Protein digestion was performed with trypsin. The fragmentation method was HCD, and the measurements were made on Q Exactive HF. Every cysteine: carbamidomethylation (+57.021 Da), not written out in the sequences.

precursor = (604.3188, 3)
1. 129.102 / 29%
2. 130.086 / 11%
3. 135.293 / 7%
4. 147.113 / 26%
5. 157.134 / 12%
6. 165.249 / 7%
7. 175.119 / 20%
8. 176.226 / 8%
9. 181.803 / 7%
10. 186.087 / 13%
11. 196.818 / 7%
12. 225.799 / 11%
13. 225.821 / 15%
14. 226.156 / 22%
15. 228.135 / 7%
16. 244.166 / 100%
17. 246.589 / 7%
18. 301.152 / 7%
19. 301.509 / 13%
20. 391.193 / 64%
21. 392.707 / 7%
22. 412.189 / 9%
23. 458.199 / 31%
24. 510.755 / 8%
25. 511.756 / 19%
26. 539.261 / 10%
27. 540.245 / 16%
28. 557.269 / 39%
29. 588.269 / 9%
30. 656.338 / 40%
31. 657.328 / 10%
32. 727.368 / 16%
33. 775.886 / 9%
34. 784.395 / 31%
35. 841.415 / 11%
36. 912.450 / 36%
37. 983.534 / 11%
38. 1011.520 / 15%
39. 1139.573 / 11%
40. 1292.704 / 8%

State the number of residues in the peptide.
A total of 17 residues.

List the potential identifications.
1. REGDVVAGQVQQGKDPK	0.99

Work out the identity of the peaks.
244.17,y2
656.34,b6
557.27,b5
912.45,b9
784.40,b8
458.20,b4
129.10,y1-H2O
147.11,y1
226.16,y2-H2O
540.25,b5-NH3
727.37,b7
1011.52,b10
186.09,int GQ
1139.57,b11
983.53,a10
130.09,y1-NH3
539.26,b5-H2O
775.89,b15-NH3^2
392.71,b8^2
301.15,int GKD
228.14,int QV

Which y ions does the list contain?
y1 and y2.